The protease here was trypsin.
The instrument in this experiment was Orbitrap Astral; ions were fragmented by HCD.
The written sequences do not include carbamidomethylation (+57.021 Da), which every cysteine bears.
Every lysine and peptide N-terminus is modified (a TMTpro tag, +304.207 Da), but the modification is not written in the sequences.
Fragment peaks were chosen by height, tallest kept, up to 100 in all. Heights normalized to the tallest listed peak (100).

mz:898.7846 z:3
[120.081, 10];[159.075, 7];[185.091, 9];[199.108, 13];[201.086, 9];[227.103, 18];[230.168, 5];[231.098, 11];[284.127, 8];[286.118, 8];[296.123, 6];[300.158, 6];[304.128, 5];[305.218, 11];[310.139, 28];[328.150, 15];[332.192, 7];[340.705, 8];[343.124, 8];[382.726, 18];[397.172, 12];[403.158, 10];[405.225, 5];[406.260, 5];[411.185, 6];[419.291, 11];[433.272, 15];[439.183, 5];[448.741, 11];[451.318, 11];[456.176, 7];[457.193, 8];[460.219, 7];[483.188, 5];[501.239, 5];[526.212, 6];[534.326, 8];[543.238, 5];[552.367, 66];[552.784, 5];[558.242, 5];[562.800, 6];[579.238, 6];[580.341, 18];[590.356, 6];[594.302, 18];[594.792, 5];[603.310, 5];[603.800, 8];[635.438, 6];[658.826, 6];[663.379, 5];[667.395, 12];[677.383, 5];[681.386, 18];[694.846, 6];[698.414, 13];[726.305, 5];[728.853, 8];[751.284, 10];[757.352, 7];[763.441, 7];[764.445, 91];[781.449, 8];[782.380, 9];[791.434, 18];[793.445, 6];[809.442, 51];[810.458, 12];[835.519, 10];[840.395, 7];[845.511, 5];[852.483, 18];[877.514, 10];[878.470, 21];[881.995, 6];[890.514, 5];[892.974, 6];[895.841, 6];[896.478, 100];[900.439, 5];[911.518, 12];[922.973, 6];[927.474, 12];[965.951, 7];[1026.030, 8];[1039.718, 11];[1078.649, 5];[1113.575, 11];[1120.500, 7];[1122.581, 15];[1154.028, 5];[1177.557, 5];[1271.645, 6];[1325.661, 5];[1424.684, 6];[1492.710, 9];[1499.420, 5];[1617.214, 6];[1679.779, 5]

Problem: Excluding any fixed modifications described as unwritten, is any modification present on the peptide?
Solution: The answer is no.

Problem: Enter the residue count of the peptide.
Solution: Number of residues: 19.

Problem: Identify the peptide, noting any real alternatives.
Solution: QFTQSPETEASADSFPDTK
Probability: 99%

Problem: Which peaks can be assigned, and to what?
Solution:
- immonium F, 120.081
- int. AS, 159.075
- int. SP, 185.091
- int. PE-CO, 199.108
- int. EA, 201.086
- int. PE, 227.103
- int. ET, 231.098
- int. PET-H2O, 310.139
- int. PET, 328.150
- y4^2, 382.726
- b1, 433.272
- y1, 451.318
- int. PETE, 457.193
- y2, 552.367
- b2, 580.341
- b3-H2O, 663.379
- y3, 667.395
- b3, 681.386
- y4, 764.445
- a4, 781.449
- b4-H2O, 791.434
- b4, 809.442
- b5-H2O, 878.470
- b5, 896.478
- y5, 911.518
- y7, 1113.575
- b7, 1122.581
- y9, 1271.645
- y10-NH3, 1325.661
- b11-H2O, 1492.710
- b13-NH3, 1679.779